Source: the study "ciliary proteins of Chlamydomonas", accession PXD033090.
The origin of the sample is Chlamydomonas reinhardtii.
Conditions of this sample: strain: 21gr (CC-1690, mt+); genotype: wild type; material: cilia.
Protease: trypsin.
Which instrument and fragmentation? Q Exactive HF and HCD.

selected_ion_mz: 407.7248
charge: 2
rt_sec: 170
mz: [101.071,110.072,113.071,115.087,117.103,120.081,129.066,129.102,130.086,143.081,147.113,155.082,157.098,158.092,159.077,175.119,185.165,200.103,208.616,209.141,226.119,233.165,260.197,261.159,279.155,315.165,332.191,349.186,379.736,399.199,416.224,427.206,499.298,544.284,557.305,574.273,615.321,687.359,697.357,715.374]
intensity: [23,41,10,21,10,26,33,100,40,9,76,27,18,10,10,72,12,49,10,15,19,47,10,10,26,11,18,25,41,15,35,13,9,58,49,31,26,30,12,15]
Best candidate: VGTPQQGK [confident]
Mods: none; Chemical formula: C34H59N11O12; Precursor mass error: +0.7 ppm; Intensity explained: 37%; Backbone bonds with an ion: 5 of 7; Measured neutral mass: 813.435 Da; Residues the ladder does not order: P4-Q5, Q6-G7
Identified fragments:
  101.071 immonium Q
  129.102 a2
  130.086 y1-NH3
  147.113 y1
  157.098 b2
  279.155 y5^2+
  315.165 y3-NH3
  332.191 y3
  349.186 y7-H2O^2+
  557.305 y5
  697.357 y7-H2O
  715.374 y7
Likely co-fragmented peptide: GAAAGAPGSR (2+, m/z 407.71): b2 129.066, y1 175.119, b3 200.103, b6 399.199, y4 416.224, y6 544.284, y7 615.321